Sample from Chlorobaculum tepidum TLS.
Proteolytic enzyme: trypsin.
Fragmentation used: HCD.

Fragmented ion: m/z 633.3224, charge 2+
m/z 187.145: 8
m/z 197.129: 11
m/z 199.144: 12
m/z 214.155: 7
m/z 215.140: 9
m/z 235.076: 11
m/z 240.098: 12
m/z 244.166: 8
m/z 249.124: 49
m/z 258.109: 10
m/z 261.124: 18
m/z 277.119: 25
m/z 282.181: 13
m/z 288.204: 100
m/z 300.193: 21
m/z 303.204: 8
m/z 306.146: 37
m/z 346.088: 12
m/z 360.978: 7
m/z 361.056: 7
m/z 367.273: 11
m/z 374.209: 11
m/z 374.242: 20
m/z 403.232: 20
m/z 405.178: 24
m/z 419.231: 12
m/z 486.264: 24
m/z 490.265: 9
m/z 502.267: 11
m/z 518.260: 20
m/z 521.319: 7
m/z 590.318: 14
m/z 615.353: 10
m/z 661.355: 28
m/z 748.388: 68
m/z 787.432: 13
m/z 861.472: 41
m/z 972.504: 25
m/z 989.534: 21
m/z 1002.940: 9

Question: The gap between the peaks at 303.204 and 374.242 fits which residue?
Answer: The residue matching the gap of 71.038 is alanine (A), residue mass 71.037.

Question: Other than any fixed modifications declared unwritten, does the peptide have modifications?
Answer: No, nothing to report.

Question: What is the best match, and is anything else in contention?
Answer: FEQLSATDAGVK (confidence 99%)

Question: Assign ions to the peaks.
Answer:
240.098  internal-EQ-H2O
249.124  a2
258.109  internal-EQ
277.119  b2
303.204  y3
374.242  y4
405.178  b3
486.264  y10-H2O 2+
490.265  a4
518.260  b4
590.318  y6
661.355  y7
748.388  y8
861.472  y9
972.504  y10-NH3
989.534  y10

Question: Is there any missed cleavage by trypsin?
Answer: No site was missed.